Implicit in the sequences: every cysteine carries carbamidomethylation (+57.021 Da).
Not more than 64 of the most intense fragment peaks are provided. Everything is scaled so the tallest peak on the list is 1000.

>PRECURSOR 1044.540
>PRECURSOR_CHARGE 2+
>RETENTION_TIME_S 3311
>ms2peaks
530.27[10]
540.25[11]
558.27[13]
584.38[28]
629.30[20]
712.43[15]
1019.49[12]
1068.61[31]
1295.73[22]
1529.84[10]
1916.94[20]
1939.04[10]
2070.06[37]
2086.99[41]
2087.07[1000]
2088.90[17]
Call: MPESIAYNLGGELAGPLINK isolated at M+1
Probability correct: 90%
Modified residues: none
Formula: C93H151N23O29S
Matched intensity: 13%
Measured neutral mass: 2087.065 Da (M+1 peak)
Peak annotations: 584.38 y5, 712.43 y7, 1068.61 y11, 1295.73 y13, 1529.84 y15, 558.27 b5, 629.30 b6, 1019.49 b9, 1939.04 y19-NH3, 540.25 b5-H2O

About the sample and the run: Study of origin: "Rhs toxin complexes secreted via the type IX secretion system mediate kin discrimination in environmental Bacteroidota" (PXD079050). Species sampled: Chryseobacterium nematophagum. Recorded for this sample: material: culture supernatant (secreted proteins); time: overnight culture; extract: TCA precipitation. Protein cleavage by trypsin. Instrument for these spectra: timsTOF HT.